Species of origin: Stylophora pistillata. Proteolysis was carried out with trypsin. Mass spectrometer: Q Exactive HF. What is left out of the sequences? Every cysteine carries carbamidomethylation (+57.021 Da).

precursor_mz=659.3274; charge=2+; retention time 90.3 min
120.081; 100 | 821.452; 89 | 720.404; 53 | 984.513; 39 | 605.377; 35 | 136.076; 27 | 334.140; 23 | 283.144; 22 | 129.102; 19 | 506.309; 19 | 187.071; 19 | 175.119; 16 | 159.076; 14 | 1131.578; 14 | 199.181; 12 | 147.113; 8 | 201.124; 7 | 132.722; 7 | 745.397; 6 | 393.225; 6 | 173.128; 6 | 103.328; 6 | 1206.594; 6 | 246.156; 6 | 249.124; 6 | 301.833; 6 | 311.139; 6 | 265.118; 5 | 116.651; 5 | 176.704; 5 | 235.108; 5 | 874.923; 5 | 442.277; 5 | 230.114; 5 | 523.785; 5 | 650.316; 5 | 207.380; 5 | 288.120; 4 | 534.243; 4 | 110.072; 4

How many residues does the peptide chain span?
11 amino acid residues.

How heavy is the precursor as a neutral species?
1316.640 Da, i.e. (m/z − 1.00728) × 2.

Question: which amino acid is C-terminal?
Residue: arginine (R).

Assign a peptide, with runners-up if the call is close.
{"GEFYTN[+0.9840]VLFAR": "99%"}

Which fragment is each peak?
175.119 (y1) | 246.156 (y2) | 393.225 (y3) | 506.309 (y4) | 605.377 (y5) | 720.404 (y6) | 821.452 (y7) | 984.513 (y8) | 1131.578 (y9) | 187.071 (b2) | 334.140 (b3) | 159.076 (a2) | 650.316 (prec-H2O++) | 265.118 (YT internal) | 283.144 (FY-CO internal) | 311.139 (FY internal) | 120.081 (imm F) | 136.076 (imm Y)

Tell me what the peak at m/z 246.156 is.
m/z 246.156 is assigned as y2, that is, the last 2 residues (AR), charge 1+.

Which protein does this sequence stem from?
Transferrin-like domain-containing protein (M1RYK5), residues 1196 to 1206 (shared; other genes: 1).

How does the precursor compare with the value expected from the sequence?
The computed m/z is 659.3273; the error is therefore +0.1 ppm.